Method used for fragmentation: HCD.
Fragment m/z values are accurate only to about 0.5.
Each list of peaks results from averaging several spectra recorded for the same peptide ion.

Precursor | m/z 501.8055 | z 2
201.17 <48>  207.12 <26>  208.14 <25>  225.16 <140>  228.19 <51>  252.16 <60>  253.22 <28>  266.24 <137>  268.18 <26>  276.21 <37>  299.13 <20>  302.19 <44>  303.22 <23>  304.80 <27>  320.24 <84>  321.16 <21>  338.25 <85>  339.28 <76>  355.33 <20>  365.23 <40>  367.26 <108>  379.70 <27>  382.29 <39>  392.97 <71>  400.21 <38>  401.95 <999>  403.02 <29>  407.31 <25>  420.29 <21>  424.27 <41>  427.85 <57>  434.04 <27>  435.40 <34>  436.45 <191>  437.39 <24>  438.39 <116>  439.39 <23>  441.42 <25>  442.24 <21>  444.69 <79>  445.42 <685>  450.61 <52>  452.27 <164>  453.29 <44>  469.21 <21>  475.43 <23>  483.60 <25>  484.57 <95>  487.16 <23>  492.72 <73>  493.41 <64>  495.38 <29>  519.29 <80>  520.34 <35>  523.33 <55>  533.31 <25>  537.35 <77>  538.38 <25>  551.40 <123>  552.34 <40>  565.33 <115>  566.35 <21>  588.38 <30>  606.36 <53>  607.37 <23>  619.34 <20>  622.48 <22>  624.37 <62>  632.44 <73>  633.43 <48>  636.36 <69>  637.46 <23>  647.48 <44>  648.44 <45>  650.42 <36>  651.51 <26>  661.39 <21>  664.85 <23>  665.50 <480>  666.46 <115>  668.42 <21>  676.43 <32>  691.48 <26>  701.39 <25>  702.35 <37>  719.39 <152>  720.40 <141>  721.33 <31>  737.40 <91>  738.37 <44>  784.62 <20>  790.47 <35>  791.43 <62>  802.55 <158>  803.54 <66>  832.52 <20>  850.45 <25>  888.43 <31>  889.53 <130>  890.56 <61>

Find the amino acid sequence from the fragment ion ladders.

Precursor m/z 501.8055 at 2+ works out to 1001.596 Da neutral mass.

From a start of water plus a proton (19.018), the y ions read from the C-terminal end:
y ion 266.24: +247.22 = residues not identified by this step
y ion 367.26: +101.02 = T
y ion 438.39: +71.13 = A
y ion 551.40: +113.01 = L/I
y ion 665.50: +114.10 = N
y ion 802.55: +137.05 = H
y ion 889.53: +86.98 = S
Gap between the last y ion and the whole peptide (MH+): 113.07 = L/I

b ions in order from the N-terminus, measured from a proton (1.007):
b2 201.17: +200.16 = a mass that would fit A + E, or C + P, or L/I + S, or T + V
b3 338.25: +137.08 = H
b4 452.27: +114.02 = N
b5 565.33: +113.06 = L/I
b6 636.36: +71.03 = A
b7 737.40: +101.04 = T
Delta mass, final b ion to full peptide (MH+ minus water): 247.19 = residues not identified by this step

The steps fix LSHNLAT[247.22], where a mass stands for residues that they leave open. L = Leu or Ile.

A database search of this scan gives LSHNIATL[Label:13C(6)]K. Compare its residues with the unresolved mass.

L[Label:13C(6)]K weighs 247.199, for the gap of 247.22.
Whole peptide: calculated 1001.597 Da, measured 1001.596.

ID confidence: very high
Fragment matches: 201.17 [b2]; 266.24 [y2]; 320.24 [b3-H2O]; 338.25 [b3]; 367.26 [y3]; 401.95 [y7^2]; 420.29 [y4-H2O]; 436.45 [y8-H2O^2]; 438.39 [y4]; 439.39 [y4 13C]; 445.42 [y8^2]; 452.27 [b4]; 453.29 [b4 13C]; 551.40 [y5]; 552.34 [y5 13C]; 565.33 [b5]; 566.35 [b5 13C]; 619.34 [b6-NH3]; 636.36 [b6]; 637.46 [b6 13C]; 647.48 [y6-H2O]; 648.44 [y6-NH3]; 665.50 [y6]; 666.46 [y6 13C]; 719.39 [b7-H2O]; 737.40 [b7]; 738.37 [b7 13C]; 784.62 [y7-H2O]; 802.55 [y7]; 803.54 [y7 13C]; 889.53 [y8]; 890.56 [y8 13C]